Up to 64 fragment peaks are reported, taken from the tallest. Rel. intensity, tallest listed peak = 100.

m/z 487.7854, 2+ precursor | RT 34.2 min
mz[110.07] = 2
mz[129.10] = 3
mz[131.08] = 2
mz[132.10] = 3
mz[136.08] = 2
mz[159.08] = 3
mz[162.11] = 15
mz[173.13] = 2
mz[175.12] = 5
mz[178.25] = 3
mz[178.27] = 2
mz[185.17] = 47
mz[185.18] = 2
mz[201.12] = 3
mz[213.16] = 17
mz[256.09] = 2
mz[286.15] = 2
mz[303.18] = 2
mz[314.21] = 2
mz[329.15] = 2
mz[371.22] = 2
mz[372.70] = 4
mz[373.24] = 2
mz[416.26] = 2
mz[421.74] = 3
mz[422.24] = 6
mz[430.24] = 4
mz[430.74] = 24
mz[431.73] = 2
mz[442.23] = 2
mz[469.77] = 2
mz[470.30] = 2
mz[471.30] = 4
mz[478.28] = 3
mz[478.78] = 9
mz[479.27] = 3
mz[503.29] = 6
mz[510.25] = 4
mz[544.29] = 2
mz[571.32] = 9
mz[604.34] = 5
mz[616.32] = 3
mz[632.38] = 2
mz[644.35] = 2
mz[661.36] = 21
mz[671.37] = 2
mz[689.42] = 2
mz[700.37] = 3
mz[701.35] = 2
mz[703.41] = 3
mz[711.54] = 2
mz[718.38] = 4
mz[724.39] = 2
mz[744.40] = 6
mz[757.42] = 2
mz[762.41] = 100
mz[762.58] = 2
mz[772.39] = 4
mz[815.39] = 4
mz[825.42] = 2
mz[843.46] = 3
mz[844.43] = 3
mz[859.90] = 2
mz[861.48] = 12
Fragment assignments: 762.41 -> y7, 185.17 -> a2, 661.36 -> y6, 213.16 -> b2, 861.48 -> y8, 478.78 -> precursor-H2O++, 744.40 -> y7-H2O, 503.29 -> y4, 422.24 -> y8-H2O++, 604.34 -> y5, 175.12 -> y1, 372.70 -> y7-H2O++, 159.08 -> internal-TG, 843.46 -> y8-H2O, 201.12 -> internal-VT, 479.27 -> precursor-NH3++, 173.13 -> internal-VT-CO, 303.18 -> y2, 286.15 -> y2-NH3, 416.26 -> y3, 131.08 -> internal-TG-CO, 314.21 -> b3
Potential peptides: {"IVTGTSIQR": "99%"}
Elemental formula: C41H75N13O14
Monoisotopic mass: 973.5556 Da
Intensity explained: 65%
Bonds covered: 8 of 8
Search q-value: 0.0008
Protein: WD repeat-containing protein 70 (WDR70, Q9NW82)
Protein's organism: Homo sapiens
Residues whose order the peaks leave open: none

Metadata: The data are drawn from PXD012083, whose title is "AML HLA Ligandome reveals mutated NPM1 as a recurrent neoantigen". The sample was obtained from Homo sapiens. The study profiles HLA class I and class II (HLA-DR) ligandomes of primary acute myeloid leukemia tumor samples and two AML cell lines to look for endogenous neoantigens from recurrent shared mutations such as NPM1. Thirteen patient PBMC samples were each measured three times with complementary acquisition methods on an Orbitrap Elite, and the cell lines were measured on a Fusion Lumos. Enzyme: none (no digestion step). Method used for fragmentation: HCD.